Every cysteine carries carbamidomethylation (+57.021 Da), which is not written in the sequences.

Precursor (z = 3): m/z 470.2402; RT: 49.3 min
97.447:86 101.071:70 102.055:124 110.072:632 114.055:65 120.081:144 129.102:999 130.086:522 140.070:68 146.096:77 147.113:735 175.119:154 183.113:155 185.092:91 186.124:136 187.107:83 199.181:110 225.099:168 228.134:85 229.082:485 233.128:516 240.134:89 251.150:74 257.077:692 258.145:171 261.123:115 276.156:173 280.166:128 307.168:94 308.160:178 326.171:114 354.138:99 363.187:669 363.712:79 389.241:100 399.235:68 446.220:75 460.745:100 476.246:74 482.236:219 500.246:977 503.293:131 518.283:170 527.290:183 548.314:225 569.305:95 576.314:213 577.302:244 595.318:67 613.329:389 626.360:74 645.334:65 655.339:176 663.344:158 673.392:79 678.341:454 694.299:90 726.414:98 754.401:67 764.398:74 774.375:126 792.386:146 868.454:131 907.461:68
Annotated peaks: {"147.113": "y1+ +K", "276.156": "y2+ +E", "389.241": "y3+ +L", "518.283": "y4+ +E", "655.339": "y5+ +H", "868.454": "y7+ +NV", "527.290": "y9++ +GK", "257.077": "b2+ +[+26.0157]-DD", "446.220": "b8++", "129.102": "y1-H2O+", "130.086": "y1-NH3+", "258.145": "y2-H2O+", "114.055": "a1+", "229.082": "a2+", "399.235": "VGKN internal", "102.055": "imm E", "110.072": "imm H"}
Interpretation: [+26.0157]-DDVGKNVHELEK (probable, 85%); something unlisted (unlikely, 15%)
Mods: an acetaldehyde adduct on the N-terminus
Theoretical neutral mass: 1407.6994 Da
Precursor mass error: -0.5 ppm
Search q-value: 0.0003
Measured neutral mass: 1407.699 Da
Order not shown by the fragments: D1-D2, G4-K5, N6-V7

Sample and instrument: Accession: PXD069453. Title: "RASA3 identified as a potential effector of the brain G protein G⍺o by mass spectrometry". Source species: Mus musculus. The sample: material: whole brain lysate immunoprecipitate; treatment: control IgG IP; extract: gel plug in-gel tryptic digest. The digestion used trypsin. Setup: Q Exactive Plus, HCD.